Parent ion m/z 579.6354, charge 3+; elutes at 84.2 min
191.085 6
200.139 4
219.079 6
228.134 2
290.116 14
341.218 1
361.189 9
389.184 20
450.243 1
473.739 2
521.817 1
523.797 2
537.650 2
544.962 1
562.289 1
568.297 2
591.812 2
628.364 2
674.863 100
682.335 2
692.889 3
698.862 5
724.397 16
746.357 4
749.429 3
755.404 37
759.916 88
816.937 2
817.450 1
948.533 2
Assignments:
y12++: 674.863
y14++ +AV: 759.916
b2 +SM: 219.079
b3 +A: 290.116
b4 +V: 389.184
a2: 191.085
a4: 361.189
Candidate: SMAVPELAILVHGEDR
Confidence in the match: good
Elemental formula: C75H125N21O24S; Calculated mass: 1735.8927 Da; Cleavages seen: 3 of 15

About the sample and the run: The study develops a proteomic stable isotope probing method that identifies and quantifies 15N incorporation into thousands of proteins from microbial community samples. It was validated with acid mine drainage biofilm standards of known 15N enrichment and then used to follow 15N flow from established into regrowing biofilms over time. These runs are repeat injections of one dynamic SIP sample at the first time point. Conditions of this sample: organism: acid mine drainage microbial community; material: biofilm; time: time point 0; setting: laboratory bioreactor, 40 °C, aerobic. The proteins underwent trypsin digestion. Note that the data were acquired on LTQ Orbitrap Velos with CID fragmentation.